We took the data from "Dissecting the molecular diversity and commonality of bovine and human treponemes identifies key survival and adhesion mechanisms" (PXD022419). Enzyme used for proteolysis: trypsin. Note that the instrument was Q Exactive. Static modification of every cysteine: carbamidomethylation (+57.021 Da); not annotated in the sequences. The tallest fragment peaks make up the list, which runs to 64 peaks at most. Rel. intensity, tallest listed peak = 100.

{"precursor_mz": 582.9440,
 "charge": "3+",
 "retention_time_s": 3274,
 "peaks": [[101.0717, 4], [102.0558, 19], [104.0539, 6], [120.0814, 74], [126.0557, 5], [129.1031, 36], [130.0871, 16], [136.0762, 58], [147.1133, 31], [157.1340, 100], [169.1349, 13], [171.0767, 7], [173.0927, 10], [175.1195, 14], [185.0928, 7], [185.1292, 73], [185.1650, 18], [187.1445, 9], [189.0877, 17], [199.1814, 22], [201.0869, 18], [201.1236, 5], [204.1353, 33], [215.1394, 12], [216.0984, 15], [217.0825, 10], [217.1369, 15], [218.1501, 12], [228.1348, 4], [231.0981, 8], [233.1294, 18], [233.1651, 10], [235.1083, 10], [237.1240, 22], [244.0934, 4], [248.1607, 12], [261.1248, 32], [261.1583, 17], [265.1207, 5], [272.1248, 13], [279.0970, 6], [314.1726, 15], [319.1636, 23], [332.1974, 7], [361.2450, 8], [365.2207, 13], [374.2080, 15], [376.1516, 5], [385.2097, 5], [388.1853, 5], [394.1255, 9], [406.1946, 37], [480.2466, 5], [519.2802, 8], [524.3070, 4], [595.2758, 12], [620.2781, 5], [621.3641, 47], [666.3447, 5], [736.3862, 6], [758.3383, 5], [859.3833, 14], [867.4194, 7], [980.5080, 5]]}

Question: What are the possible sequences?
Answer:
1) SENTTEIITYDDFAK	0.99

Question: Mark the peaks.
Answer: 102.0558 E immonium, 120.0814 F immonium, 129.1031 y1-H2O, 130.0871 y1-NH3, 136.0762 Y immonium, 147.1133 y1, 189.0877 a2, 201.1236 y2-NH3, 217.0825 b2, 218.1501 y2, 365.2207 y3, 394.1255 int(YDD), 480.2466 y4, 595.2758 y5, 758.3383 y6, 859.3833 y7
Likely co-fragmented peptide: ALIMDPYITK/2 at m/z 582.82, with 185.1292 b2, 248.1607 y2, 361.2450 y3, 524.3070 y4, 621.3641 y5, 736.3862 y6